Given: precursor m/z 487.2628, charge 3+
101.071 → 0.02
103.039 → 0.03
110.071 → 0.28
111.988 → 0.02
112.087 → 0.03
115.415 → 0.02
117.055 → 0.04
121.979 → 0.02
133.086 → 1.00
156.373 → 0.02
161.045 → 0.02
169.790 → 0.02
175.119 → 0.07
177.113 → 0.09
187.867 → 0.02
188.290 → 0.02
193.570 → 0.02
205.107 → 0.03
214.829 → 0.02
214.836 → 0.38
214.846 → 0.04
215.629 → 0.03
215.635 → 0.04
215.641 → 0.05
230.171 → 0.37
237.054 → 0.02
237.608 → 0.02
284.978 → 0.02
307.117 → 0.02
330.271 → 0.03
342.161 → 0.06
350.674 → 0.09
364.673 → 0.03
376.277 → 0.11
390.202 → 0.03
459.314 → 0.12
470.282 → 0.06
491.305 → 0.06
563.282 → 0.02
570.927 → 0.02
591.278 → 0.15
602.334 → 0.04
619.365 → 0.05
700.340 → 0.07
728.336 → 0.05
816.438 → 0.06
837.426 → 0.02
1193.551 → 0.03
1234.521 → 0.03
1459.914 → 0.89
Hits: {"[TMT6plex]-C[Carbamidomethyl]SNHLQDK[TMT6plex]": "99%"}
Molecular formula: C55[13C]8H104N16[15N]2O19S; Theoretical neutral mass: 1458.7655 Da; Precursor mass error: +0.7 ppm; Cleavages seen: 6 of 7; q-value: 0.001; Organism: Homo sapiens; Observed mass: 1458.767 Da; Residues whose order the peaks leave open: S2-N3
Explained peaks: immonium Q (101.071); immonium H (110.071); intact tag (230.171); b4++ (364.673); y1 (376.277); b1 (390.202); y2 (491.305); a3 (563.282); b3 (591.278); y3-NH3 (602.334); y3 (619.365); a4 (700.340); b4 (728.336)

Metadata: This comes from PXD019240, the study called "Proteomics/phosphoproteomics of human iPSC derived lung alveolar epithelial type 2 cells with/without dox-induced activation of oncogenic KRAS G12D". Sample organism: Homo sapiens. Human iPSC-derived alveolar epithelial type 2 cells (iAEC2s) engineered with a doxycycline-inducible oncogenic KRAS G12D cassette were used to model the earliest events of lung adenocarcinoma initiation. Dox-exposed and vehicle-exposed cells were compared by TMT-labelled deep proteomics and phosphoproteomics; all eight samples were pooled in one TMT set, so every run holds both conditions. Experimental condition: strain: iPSC line with NKX2-1 GFP and SFTPC tdTomato reporters; material: iPSC-derived alveolar epithelial type 2 cells; genotype: doxycycline-inducible KRAS G12D in AAVS1; extract: whole proteome; tmt mix: doxycycline vs vehicle. Enzyme: trypsin. Instrument used: Q Exactive HF-X. Where isotope peaks gave a fragment's charge, it was converted to its singly charged m/z.